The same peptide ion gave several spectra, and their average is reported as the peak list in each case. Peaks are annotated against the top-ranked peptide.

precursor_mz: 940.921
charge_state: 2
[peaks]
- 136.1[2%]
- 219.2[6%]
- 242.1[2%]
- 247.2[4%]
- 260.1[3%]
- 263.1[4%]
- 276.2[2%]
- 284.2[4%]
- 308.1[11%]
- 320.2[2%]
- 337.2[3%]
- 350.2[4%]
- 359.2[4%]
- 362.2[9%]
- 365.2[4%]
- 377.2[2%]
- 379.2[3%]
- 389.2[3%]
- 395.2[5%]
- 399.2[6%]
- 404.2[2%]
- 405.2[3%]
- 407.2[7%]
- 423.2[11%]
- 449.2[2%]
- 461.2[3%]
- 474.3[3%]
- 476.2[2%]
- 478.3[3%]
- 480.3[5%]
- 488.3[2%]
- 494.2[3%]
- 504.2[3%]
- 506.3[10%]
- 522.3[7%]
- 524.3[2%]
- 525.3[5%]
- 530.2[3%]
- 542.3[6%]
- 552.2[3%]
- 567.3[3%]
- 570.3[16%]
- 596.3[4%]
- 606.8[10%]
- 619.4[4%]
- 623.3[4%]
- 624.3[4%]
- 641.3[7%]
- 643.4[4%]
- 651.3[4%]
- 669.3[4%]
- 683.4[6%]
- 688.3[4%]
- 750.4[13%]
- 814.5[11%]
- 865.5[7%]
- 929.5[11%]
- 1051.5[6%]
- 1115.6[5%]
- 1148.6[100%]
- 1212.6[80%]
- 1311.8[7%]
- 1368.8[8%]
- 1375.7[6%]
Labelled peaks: 276.2 = y2 | 423.2 = y3 | 570.3 = y4 | 683.4 = y5 | 814.5 = y6 | 929.5 = y7 | 1115.6 = y8 | 1212.6 = y9 | 606.8 = y9^2 | 1375.7 = y10 | 688.3 = y10^2 | 247.2 = b2 | 362.2 = b3 | 449.2 = b4 | 506.3 = b5 | 669.3 = b6 | 1311.8 = b11 | 405.2 = y3-H2O | 552.2 = y4-H2O | 488.3 = b5-H2O | 651.3 = b6-H2O | 219.2 = a2 | 478.3 = a5 | 641.3 = a6 | 136.1 = imm Y
Rank 1: VFDSGYPWDMIFM[+15.9949]TR, very high
PTMs: oxidation on M13
Theoretical neutral mass: 1879.8273 Da
Cleavages seen: 12 of 14
Source protein: Flavin-containing monooxygenase 1 (Fmo1, P36365)
Location: 224-238
Order taken from the database: V1-F2, T14-R15

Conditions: The sample derives from Rattus norvegicus. Fragmentation by CID. Fragment masses are of low resolution, good to about 0.5 m/z.